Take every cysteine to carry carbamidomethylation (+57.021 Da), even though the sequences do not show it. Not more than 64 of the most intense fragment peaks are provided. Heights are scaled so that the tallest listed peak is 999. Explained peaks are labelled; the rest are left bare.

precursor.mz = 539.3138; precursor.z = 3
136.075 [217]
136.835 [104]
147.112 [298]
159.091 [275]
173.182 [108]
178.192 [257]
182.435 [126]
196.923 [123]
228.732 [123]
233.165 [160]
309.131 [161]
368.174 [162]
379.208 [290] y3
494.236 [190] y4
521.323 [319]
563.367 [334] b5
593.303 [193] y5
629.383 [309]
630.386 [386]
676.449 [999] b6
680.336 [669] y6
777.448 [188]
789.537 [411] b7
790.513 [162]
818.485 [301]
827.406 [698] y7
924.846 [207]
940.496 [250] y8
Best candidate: VRPPLIIFSVDGFR 99%
Modified residues: none
Matched intensity: 50%
Bonds covered: 7 of 13
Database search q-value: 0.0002
From protein: Autotaxin (ENPP2, Q13822)
Protein positions: 162-175
Measured neutral mass: 1614.920 Da

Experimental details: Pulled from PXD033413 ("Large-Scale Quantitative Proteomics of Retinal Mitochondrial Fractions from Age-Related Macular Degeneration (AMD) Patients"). Taxon: Homo sapiens. Experimental condition: material: retinal pigment epithelium, organelle-enriched fraction; clinical group: early AMD (Minnesota Grading System stage 2). Digestion of the proteins employed trypsin. What were the spectra measured on? Orbitrap Fusion Lumos.